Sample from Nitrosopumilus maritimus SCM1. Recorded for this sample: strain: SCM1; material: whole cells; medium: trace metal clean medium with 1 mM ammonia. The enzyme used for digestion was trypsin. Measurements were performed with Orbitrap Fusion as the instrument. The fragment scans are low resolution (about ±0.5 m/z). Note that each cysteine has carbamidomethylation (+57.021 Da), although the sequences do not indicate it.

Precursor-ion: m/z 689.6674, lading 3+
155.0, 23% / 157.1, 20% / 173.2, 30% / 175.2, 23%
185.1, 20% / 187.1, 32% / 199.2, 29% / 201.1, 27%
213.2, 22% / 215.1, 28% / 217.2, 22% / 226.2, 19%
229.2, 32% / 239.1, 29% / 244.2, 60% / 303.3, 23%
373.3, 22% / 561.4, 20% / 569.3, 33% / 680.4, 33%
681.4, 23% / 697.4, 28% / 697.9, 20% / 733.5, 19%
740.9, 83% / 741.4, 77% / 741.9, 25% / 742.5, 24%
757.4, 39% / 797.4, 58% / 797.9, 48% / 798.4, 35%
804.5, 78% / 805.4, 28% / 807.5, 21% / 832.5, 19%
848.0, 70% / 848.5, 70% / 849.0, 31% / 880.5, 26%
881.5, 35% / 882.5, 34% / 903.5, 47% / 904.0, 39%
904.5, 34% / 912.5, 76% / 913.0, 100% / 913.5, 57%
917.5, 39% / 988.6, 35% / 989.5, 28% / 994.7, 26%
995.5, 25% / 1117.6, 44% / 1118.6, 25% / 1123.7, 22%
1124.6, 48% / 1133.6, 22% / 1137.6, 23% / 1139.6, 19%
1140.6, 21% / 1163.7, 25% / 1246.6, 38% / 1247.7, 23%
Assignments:
m/z 157.1: y1-H2O
m/z 175.2: y1
m/z 226.2: b3-H2O
m/z 244.2: b3
m/z 303.3: y2
m/z 373.3: b4
m/z 561.4: y4
m/z 569.3: b6-H2O
m/z 680.4: b13-H2O++
m/z 697.4: y11++
m/z 740.9: y12++
m/z 797.4: y13++
m/z 804.5: y6
m/z 805.4: y6 M+1
m/z 848.0: y14++
m/z 912.5: y15++
m/z 917.5: y7
m/z 988.6: y8
m/z 989.5: y8 M+1
m/z 1117.6: y9
m/z 1118.6: y9 M+1
m/z 1246.6: y10
m/z 1247.7: y10 M+1
Putative peptide: SGVETLSFEEAINEEEKR, 99%
Modified residues: none
Formula: C87H139N23O35
Error: -0.0 ppm
Intensity explained: 40%
Bond coverage: 13 of 17
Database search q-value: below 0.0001
Measured neutral mass: 2065.980 Da